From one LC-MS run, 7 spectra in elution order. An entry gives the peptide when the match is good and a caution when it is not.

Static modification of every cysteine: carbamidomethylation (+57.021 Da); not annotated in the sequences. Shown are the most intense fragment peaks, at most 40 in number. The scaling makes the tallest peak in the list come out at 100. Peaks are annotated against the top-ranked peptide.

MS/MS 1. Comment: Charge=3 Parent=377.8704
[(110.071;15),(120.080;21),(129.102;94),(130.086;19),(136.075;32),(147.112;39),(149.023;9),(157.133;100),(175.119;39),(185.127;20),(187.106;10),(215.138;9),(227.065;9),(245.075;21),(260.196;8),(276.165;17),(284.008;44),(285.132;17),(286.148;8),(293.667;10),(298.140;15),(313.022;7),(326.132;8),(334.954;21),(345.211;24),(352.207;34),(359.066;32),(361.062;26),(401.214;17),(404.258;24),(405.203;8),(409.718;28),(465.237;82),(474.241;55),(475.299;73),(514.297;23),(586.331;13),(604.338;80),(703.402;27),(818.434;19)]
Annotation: 147.112 [y(1)+] | 404.258 [y(3)+] | 475.299 [y(4)+] | 604.338 [y(5)+] | 703.402 [y(6)+] | 352.207 [y(6)++] | 818.434 [y(7)+] | 409.718 [y(7)++] | 474.241 [y(8)++] | 185.127 [b(2)+] | 129.102 [y(1)-H2O+] | 130.086 [y(1)-NH3+] | 586.331 [y(5)-H2O+] | 293.667 [y(5)-H2O++] | 465.237 [y(8)-H2O++] | 157.133 [a(2)+]
ID: ALEDVEAKQ(deam)K
ID confidence: 90%
Observed mass: 1130.589 Da

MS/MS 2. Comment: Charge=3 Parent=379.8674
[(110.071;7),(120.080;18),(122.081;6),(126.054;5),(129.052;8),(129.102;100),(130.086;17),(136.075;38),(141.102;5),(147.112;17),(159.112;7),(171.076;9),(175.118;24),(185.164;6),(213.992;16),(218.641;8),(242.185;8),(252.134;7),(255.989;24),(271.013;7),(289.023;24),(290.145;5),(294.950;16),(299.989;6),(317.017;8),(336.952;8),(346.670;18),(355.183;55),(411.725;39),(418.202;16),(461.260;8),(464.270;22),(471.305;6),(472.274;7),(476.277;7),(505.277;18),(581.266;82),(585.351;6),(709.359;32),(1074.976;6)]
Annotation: 175.118 [y(1)+] | 290.145 [y(2)+] | 418.202 [y(3)+] | 581.266 [y(4)+] | 709.359 [y(5)+] | 355.183 [y(5)++] | 411.725 [y(6)++] | 461.260 [y(7)++] | 346.670 [y(5)-NH3++] | 242.185 [int IK] | 136.075 [immonium Y]
ID: ESVIKYQN(deam)R
ID confidence: 98%
Observed mass: 1136.580 Da

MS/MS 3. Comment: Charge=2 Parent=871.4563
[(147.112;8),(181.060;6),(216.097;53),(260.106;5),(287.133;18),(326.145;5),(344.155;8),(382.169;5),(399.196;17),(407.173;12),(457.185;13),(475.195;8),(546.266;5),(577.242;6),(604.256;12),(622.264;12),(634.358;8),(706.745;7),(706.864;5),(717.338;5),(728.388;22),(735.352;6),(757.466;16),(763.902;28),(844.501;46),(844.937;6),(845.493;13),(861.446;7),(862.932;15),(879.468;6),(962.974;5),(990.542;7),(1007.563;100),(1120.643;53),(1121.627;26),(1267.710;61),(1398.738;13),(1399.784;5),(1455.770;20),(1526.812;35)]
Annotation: 147.112 [y(1)+] | 757.466 [y(6)+] | 844.501 [y(7)+] | 1007.563 [y(8)+] | 1120.643 [y(9)+] | 1267.710 [y(10)+] | 634.358 [y(10)++] | 1398.738 [y(11)+] | 1455.770 [y(12)+] | 728.388 [y(12)++] | 1526.812 [y(13)+] | 763.902 [y(13)++] | 216.097 [b(2)+] | 287.133 [b(3)+] | 344.155 [b(4)+] | 475.195 [b(5)+] | 622.264 [b(6)+] | 735.352 [b(7)+] | 990.542 [y(8)-NH3+] | 326.145 [b(4)-H2O+] | 457.185 [b(5)-H2O+] | 604.256 [b(6)-H2O+] | 717.338 [b(7)-H2O+] | 862.932 [prec-NH3++] | 260.106 [int AGM] | 407.173 [int AGMF]
ID: SQAGMFIYSNNRLIK
ID confidence: 99%
Observed mass: 1740.898 Da

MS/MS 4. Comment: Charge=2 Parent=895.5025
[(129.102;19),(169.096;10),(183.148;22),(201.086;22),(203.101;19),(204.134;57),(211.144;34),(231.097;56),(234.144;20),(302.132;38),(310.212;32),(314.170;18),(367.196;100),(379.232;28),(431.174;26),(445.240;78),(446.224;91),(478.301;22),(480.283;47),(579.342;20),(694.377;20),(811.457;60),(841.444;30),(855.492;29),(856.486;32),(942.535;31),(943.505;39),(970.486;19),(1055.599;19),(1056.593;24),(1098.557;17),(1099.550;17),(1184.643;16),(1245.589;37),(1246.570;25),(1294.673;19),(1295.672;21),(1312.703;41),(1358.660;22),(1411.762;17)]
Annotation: 234.144 [y(2)+] | 446.224 [y(4)+] | 943.505 [y(9)+] | 1056.593 [y(10)+] | 1184.643 [y(11)+] | 1312.703 [y(12)+] | 1411.762 [y(13)+] | 811.457 [y(15)++] | 169.096 [b(2)+] | 379.232 [b(4)+] | 478.301 [b(5)+] | 129.102 [y(1)-H2O+] | 1295.672 [y(12)-NH3+] | 310.212 [int PLV]
ID: PAPLVQQLSPSLLPN(deam)SK
ID confidence: 80%
Runners-up: PAPLVQQ(deam)LSPSLLPNSK - 15%
Too few site-determining ions to place the modification firmly.
Observed mass: 1788.990 Da

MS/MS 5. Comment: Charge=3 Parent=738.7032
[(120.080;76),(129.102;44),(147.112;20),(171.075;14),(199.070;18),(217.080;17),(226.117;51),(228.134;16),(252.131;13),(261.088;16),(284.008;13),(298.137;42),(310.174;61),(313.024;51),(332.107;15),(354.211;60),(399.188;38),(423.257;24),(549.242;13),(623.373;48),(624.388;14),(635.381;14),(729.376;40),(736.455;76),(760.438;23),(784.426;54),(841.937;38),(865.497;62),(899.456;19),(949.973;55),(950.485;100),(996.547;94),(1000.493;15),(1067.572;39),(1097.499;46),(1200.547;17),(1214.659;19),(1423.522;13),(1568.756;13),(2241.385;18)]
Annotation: 147.112 [y(1)+] | 310.174 [y(2)+] | 423.257 [y(3)+] | 623.373 [y(5)+] | 736.455 [y(6)+] | 865.497 [y(7)+] | 1067.572 [y(9)+] | 784.426 [y(13)++] | 841.937 [y(14)++] | 899.456 [y(15)++] | 949.973 [y(16)++] | 217.080 [b(2)+] | 129.102 [y(1)-H2O+] | 199.070 [b(2)-H2O+] | 298.137 [b(3)-H2O+] | 399.188 [b(4)-H2O+] | 1200.547 [b(11)-H2O+] | 226.117 [int PQ] | 261.088 [int ME] | 332.107 [int TDD] | 354.211 [int PQK] | 120.080 [immonium F]
ID: ESVTDDPQKFAMELSIIYK
ID confidence: 99%
Observed mass: 2213.088 Da

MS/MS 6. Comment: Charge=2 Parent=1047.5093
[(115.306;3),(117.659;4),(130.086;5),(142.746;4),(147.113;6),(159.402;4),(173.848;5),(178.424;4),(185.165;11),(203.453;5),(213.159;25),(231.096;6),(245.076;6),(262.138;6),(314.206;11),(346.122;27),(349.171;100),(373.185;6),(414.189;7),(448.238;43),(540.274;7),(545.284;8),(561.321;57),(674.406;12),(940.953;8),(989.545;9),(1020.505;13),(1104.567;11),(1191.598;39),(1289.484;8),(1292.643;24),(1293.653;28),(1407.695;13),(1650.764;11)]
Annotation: 147.113 [y(1)+] | 262.138 [y(2)+] | 349.171 [y(3)+] | 448.238 [y(4)+] | 561.321 [y(5)+] | 674.406 [y(6)+] | 989.545 [y(9)+] | 1104.567 [y(10)+] | 1191.598 [y(11)+] | 1292.643 [y(12)+] | 1650.764 [y(15)+] | 213.159 [b(2)+] | 314.206 [b(3)+] | 130.086 [y(1)-NH3+] | 1289.484 [b(12)-NH3+] | 185.165 [a(2)+] | 231.096 [int TE] | 245.076 [int ED] | 346.122 [int TED] | 1293.653 [y(12)+ iso1]
ID: VLTEDENTSDSDIILVSDK with an M+1 precursor
ID confidence: 90%
Observed mass: 2093.004 Da (M+1 peak)

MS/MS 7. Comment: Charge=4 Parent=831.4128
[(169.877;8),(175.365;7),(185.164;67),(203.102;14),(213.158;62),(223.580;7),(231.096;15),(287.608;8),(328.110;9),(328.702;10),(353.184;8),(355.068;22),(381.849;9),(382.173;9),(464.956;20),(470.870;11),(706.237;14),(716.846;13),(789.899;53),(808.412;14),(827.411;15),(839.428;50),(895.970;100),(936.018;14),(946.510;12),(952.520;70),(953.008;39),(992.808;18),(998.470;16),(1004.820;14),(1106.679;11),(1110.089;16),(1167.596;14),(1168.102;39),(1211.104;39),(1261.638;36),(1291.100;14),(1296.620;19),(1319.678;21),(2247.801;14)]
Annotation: 946.510 [y(8)+] | 789.899 [y(14)++] | 839.428 [y(15)++] | 895.970 [y(16)++] | 952.520 [y(17)++] | 1110.089 [y(20)++] | 1167.596 [y(21)++] | 1211.104 [y(22)++] | 1261.638 [y(23)++] | 213.158 [b(2)+] | 185.164 [a(2)+] | 203.102 [int TE-CO] | 231.096 [int TE]
ID: VLTEDENTSDSDIILVSDKSNTDVSLKQEK
ID confidence: 90%
Observed mass: 3321.622 Da

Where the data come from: The sample analysed here came from Homo sapiens. The proteins were cleaved with trypsin. Fragmentation mode: HCD.